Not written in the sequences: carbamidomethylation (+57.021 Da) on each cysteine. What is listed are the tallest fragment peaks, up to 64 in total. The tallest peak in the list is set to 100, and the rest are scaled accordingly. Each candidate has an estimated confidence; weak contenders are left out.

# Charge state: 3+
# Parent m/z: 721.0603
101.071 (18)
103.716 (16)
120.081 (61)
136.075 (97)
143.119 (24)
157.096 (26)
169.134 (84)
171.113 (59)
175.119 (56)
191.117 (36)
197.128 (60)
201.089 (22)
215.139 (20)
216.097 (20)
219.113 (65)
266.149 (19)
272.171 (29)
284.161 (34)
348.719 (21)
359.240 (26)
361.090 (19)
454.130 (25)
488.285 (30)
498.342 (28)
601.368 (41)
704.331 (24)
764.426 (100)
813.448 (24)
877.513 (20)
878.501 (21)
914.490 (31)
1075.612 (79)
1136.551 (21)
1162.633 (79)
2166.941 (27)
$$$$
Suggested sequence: FAVTNAGAAPVSPTLYLELAR
ID confidence: probable
Molecular formula: C99H157N25O29
Precursor error: +0.5 ppm
Bond coverage: 9 of 20
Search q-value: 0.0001
Organism: Cupriavidus necator
Neutral mass: 2160.159 Da
Stretches of unproven order: F1-A2, V3-V11, P13-T14, L19-A20
Peak identities: y6 764.426; imm(Y) 136.075; int(PV-CO) 169.134; y10 1162.633; y9 1075.612; b2 219.113; imm(F) 120.081; int(PV) 197.128; int(AV) 171.113; y1 175.119; y5 601.368; a2 191.117; int(PVS) 284.161; y4 488.285; y3 359.240; int(AV-CO) 143.119; y7 877.513; int(TL) 215.139; int(TN) 216.097; int(PVS-H2O) 266.149

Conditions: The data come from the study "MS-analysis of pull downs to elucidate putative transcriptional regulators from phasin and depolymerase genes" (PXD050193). Source species: Cupriavidus necator H16. Sample details: strain: Re2058/pCB113 (derived from H16); material: promoter pull-down eluate from crude protein extract; medium: mineral salts medium with canola oil and urea; treatment: promoter DNA pull-down. The digesting enzyme was trypsin. Measured on Q Exactive HF. Charge deconvolution was applied to those fragments whose charge was readable.